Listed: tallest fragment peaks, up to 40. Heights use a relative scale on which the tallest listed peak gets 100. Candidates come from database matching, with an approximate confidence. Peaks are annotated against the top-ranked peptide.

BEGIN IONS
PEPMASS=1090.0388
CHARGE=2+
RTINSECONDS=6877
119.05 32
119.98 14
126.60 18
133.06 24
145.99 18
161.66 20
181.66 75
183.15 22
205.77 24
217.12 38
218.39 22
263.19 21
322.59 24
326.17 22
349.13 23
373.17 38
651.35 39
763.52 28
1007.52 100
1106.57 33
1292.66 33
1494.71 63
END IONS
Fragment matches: y6 at 651.35, y10 at 1007.52, y11 +V at 1106.57, y13 +DA at 1292.66, y15 +AM at 1494.71, b4 at 373.17
Hits:
- SAVDIAQAMDAVGGELNAFTAK (0.90)
Modifications: none
Elemental formula: C93H151N25O33S
Matched intensity: 42%
Bonds covered: 6 of 21
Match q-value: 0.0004
Precursor neutral mass: 2178.063 Da

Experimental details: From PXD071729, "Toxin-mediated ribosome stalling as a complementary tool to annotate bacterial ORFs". Sample species: Mycobacterium tuberculosis H37Rv. Protease: trypsin. Tandem mass spectra were obtained on Orbitrap Eclipse.